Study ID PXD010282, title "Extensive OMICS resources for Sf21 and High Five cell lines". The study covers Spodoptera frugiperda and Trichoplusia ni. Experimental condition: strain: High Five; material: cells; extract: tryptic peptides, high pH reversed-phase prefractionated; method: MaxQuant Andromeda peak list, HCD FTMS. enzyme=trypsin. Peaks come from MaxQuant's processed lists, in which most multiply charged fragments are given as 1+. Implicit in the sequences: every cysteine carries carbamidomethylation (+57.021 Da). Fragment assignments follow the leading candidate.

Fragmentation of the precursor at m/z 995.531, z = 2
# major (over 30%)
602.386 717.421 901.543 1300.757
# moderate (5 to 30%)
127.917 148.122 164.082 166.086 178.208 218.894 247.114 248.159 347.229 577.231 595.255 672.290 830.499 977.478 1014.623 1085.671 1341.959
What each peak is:
248.159 y(2)
347.229 y(3)
602.386 y(6)
717.421 y(7)
830.499 y(8)
901.543 y(9)
1014.623 y(10)
1085.671 y(11)
1300.757 y(13)
247.114 b(2)
577.231 b(5)
672.290 b(6)-H2O
Putative peptide: VM[Oxidation]SENISQAIALN[Deamidated]GVVVTK [firm, 99%]
Mods: oxidation on M2 and deamidation on N13 | Molecular formula: C85H148N22O30S | Monoisotopic mass: 1989.0452 Da | Share of listed intensity explained: 75% | Bond coverage: 11 of 18 | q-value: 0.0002